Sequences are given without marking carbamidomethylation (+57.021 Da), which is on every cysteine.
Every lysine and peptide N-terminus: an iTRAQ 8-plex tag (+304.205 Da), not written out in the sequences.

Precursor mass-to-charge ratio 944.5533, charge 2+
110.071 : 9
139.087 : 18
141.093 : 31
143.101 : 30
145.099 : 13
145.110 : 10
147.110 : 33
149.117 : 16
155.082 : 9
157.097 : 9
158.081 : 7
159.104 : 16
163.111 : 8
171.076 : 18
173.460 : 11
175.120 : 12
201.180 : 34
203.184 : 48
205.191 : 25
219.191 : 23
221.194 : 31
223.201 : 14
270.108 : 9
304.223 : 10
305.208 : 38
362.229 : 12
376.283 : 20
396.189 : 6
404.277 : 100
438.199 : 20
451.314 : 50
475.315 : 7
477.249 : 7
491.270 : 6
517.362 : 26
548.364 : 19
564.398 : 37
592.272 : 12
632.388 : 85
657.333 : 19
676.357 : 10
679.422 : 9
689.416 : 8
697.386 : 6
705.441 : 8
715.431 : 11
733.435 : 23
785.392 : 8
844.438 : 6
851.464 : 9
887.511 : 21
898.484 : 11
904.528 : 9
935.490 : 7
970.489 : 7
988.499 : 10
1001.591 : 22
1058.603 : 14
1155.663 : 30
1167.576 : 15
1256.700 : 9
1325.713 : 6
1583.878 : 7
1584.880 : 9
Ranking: {"VLDTPGPPQDLK": "almost certain, 99%"}
Elemental formula: C71[13C]14H142N20[15N]2O25 | Precursor mass error: -0.3 ppm | Matched intensity: 44% | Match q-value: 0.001
Peak labels: [(451.314, "y1 +K"), (564.398, "y2 +L"), (679.422, "y3 +D"), (904.528, "y5 +PQ"), (1001.591, "y6 +P"), (1058.603, "y7 +G"), (1155.663, "y8 +P"), (1256.700, "y9 +T"), (404.277, "b1 +V"), (517.362, "b2 +L"), (632.388, "b3 +D"), (733.435, "b4 +T"), (887.511, "b6 +PG"), (715.431, "b4-H2O"), (376.283, "a1"), (705.441, "a4"), (592.272, "internal-PGPPQD"), (305.208, "whole tag")]

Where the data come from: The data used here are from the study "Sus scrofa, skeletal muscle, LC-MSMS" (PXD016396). The specimen is from Sus scrofa domesticus. Weaned piglets were fed a control diet (1.31% lysine), a lysine-deficient diet (0.83%), or a lysine-deficient diet followed by rescue with the control level, to test whether satellite cells and the mTORC1 pathway mediate lysine-driven muscle growth. Longissimus dorsi muscle from day 28 was analysed by 8-plex iTRAQ proteomics, with the three diet groups multiplexed in each run. Conditions of this sample: run type: fraction series; strain: Duroc x Landrace x Large White crossbred; material: longissimus dorsi skeletal muscle; multiplexed diets: control (1.31% lysine), lysine deficiency (0.83% lysine), lysine rescue, pooled reference; fraction: 12. Cleavage enzyme: trypsin. The mass spectrometer used was Orbitrap Fusion, with HCD as the fragmentation method.